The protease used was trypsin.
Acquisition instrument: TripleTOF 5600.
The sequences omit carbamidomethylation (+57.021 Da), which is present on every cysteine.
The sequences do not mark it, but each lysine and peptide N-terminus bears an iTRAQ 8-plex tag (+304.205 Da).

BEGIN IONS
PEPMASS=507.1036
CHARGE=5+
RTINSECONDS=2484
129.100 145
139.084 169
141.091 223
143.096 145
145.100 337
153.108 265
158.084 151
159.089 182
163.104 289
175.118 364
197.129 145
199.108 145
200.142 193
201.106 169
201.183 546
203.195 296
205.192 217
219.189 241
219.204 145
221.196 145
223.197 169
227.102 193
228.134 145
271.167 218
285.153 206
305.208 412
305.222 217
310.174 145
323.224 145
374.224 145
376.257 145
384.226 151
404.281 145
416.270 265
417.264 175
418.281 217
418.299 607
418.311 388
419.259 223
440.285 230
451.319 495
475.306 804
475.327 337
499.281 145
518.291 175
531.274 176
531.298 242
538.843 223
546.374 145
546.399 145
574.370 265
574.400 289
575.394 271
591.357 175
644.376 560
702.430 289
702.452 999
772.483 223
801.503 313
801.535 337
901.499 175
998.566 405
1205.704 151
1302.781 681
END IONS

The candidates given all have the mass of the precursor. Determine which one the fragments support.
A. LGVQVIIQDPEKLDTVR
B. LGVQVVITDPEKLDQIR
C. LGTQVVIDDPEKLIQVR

Choice B (LGVQVVITDPEKLDQIR).

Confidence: firm, 99%
Ion assignments: 175.118 is y1 | 384.226 is internal-GVQV | 416.270 is y3 | 418.299 is b1 | 475.327 is b2 | 531.298 is y4 | 538.843 is y6++ | 546.399 is a3 | 574.400 is b3 | 644.376 is y5 | 702.452 is b4 | 801.503 is b5 | 1205.704 is y7 | 1302.781 is y8